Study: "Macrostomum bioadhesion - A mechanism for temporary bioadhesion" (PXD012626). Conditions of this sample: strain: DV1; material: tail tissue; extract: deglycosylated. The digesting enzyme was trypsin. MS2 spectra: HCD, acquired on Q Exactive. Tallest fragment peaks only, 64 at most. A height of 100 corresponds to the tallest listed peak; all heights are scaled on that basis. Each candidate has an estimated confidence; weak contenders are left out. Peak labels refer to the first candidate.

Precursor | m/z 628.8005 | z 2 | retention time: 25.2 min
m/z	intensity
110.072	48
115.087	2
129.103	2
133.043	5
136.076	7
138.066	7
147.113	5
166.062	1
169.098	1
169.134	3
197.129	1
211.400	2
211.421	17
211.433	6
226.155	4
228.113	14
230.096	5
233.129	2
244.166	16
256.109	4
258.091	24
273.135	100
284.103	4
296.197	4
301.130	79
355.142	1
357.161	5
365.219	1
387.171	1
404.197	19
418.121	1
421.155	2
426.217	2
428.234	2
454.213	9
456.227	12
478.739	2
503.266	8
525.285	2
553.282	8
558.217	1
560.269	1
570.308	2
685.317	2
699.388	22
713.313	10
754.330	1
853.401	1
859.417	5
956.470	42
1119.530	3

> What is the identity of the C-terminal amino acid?
Lysine, written K.

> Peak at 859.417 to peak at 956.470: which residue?
Observed difference: 97.053. Matching residue: proline (P). Residue mass: 97.053.

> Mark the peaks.
110.07 immonium H; 129.10 y1-H2O; 133.04 immonium C(cam); 136.08 immonium Y; 147.11 y1; 169.13 internal-PV-CO; 197.13 internal-PV; 226.16 y2-H2O; 230.10 internal-PC[Carbamidomethyl]-CO; 244.17 y2; 258.09 internal-PC[Carbamidomethyl]; 273.14 a2; 296.20 internal-PVV; 301.13 b2; 355.14 internal-PC[Carbamidomethyl]P; 357.16 internal-C[Carbamidomethyl]PV; 387.17 y3-NH3; 404.20 y3; 421.16 internal-YPC[Carbamidomethyl]; 454.21 internal-PC[Carbamidomethyl]PV; 456.23 internal-C[Carbamidomethyl]PVV; 478.74 y8++; 503.27 y4; 553.28 internal-PC[Carbamidomethyl]PVV; 558.22 b4; 560.27 y9++; 699.39 y6; 713.31 internal-PC[Carbamidomethyl]PVVC[Carbamidomethyl]; 754.33 b6; 853.40 b7; 859.42 y7; 956.47 y8; 1119.53 y9

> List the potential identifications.
* HYPC[Carbamidomethyl]PVVC[Carbamidomethyl]PK - 99%

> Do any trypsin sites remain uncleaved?
No missed cleavages.

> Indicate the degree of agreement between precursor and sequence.
A theoretical m/z of 628.7994 puts the error at +1.8 ppm.